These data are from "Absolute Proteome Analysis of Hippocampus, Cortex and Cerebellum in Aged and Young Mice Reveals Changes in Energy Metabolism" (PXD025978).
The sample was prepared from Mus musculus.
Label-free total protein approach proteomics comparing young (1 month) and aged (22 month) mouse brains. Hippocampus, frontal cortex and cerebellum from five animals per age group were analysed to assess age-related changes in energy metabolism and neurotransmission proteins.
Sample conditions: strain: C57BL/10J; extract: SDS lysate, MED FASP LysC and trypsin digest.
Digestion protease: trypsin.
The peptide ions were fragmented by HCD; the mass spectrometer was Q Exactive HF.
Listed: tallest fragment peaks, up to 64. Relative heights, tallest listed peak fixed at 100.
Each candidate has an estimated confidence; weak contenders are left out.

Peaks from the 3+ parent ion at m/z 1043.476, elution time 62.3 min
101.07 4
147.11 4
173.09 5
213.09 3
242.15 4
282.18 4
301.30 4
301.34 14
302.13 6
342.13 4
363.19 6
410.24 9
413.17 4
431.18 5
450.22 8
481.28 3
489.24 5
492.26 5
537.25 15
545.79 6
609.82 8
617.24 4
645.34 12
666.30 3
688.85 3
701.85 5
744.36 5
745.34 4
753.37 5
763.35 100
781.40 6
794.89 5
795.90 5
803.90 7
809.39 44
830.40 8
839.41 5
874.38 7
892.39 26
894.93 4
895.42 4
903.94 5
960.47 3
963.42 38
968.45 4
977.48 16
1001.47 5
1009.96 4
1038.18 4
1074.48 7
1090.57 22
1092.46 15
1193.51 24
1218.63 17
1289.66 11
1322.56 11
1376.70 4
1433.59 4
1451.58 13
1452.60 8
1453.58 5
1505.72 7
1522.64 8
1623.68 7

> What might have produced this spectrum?
SFTRGPYPALQASETAEETEAEPESSSEK, confident

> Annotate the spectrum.
y7 (763.35) | b7 (809.39) | y9 (963.42) | y8 (892.39) | y11 (1193.51) | b10 (1090.57) | b11 (1218.63) | b9 (977.48) | y5 (537.25) | y10 (1092.46) | b12^2 (645.34) | y12 (1322.56) | b12 (1289.66) | internal-PALQ (410.24) | b11^2 (609.82) | b16-H2O^2 (830.40) | y4 (450.22) | y14 (1522.64) | b14 (1505.72) | y8-H2O (874.38) | b15^2 (803.90) | y15 (1623.68) | a7 (781.40) | y3 (363.19) | b10^2 (545.79) | internal-ETA (302.13) | b17^2 (903.94) | internal-ETAE (431.18) | b9^2 (489.24) | b4 (492.26) | y3-H2O^2 (173.09) | b14-H2O^2 (744.36) | b16^2 (839.41) | b15-H2O^2 (794.89) | b14^2 (753.37) | internal-LQ (242.15) | internal-PESSSE (617.24) | b18^2 (968.45) | b13 (1376.70) | immonium Q (101.07) | y1 (147.11) | y7-H2O (745.34) | y13-H2O (1433.59) | internal-PAL (282.18) | b17-H2O^2 (894.93) | b17-NH3^2 (895.42) | b19-H2O^2 (1009.96) | b13^2 (688.85) | y6 (666.30) | internal-PALQA (481.28)

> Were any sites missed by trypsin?
Cleavage did not occur after R4; the total is 1.

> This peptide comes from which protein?
Triacylglycerol hydrolase DDHD2 (Ddhd2, Q80Y98), residues 589 to 617.

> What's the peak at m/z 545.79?
m/z 545.79 is b10^2: the first 10 residues (SFTRGPYPAL), charge 2+.